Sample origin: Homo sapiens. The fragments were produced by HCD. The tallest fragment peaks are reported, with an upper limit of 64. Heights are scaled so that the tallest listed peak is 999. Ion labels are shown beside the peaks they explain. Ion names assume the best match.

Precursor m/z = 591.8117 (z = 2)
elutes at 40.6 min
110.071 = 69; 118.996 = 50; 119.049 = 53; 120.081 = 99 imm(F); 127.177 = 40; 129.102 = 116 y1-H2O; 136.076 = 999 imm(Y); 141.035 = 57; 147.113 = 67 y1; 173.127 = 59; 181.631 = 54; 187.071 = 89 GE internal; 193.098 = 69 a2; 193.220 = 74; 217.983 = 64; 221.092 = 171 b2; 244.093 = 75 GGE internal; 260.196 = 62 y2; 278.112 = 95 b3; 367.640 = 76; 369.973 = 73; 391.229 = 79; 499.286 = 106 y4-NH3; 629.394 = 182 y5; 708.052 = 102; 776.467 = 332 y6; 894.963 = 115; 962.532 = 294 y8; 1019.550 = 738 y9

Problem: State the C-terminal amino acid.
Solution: Lysine [K].

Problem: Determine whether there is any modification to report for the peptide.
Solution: No reportable modification.

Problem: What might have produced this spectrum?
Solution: {"YGGEFIQQLK": "confident, 99%"}

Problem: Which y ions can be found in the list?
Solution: y1, y2, y5, y6, y8 and y9.